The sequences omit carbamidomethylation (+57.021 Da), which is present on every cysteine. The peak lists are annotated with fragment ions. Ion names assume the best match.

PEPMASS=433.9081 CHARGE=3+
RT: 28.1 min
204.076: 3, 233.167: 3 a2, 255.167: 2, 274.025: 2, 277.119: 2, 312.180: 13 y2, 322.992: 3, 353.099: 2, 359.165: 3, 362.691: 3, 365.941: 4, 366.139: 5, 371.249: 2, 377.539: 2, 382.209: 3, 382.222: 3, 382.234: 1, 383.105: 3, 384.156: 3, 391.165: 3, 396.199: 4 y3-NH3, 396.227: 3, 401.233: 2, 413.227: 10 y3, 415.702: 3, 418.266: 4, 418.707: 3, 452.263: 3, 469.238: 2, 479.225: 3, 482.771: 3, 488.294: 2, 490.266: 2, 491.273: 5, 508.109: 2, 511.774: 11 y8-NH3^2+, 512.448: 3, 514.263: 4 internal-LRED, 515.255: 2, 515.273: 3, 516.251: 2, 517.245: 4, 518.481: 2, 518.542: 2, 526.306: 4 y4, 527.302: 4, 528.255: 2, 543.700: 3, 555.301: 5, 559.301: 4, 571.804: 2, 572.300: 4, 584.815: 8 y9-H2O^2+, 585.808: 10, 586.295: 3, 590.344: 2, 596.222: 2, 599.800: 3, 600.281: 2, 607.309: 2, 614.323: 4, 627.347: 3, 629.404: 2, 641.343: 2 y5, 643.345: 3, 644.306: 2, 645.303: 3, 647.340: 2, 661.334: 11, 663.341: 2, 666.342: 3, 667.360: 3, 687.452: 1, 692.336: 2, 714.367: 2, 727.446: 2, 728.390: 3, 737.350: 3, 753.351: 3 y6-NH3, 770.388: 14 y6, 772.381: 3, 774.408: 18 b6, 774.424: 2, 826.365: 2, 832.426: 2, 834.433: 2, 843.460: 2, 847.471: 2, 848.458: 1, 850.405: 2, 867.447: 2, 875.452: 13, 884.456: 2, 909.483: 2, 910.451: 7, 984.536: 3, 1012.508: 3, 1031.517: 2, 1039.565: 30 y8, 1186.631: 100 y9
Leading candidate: LFLREDLTHR (99%)
Modifications: none | Formula: C58H94N18O16 | Monoisotopic mass: 1298.7095 Da | Mass error: -5.4 ppm | Share of listed intensity explained: 47% | Bond coverage: 7 of 9 | Protein match: LysR-family transcriptional regulator (CCNA_03811, A0A0H3CCL0) | Residues: 125-134 | Taxon: Caulobacter vibrioides | Order not fixed by the main ion series: L3-R4, H9-R10

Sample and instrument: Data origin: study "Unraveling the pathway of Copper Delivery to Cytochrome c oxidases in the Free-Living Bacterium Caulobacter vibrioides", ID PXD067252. The biological material was derived from Caulobacter vibrioides NA1000. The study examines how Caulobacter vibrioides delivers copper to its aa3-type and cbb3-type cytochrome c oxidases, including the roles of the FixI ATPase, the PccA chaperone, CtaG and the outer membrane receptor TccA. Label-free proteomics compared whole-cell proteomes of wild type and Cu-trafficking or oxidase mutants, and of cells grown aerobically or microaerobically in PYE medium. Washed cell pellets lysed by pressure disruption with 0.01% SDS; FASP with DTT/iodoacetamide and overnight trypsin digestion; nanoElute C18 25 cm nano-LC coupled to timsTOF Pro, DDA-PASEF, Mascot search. Sample conditions: strain: NA1000; material: whole cells. The digesting enzyme was trypsin. Instrument: timsTOF Pro.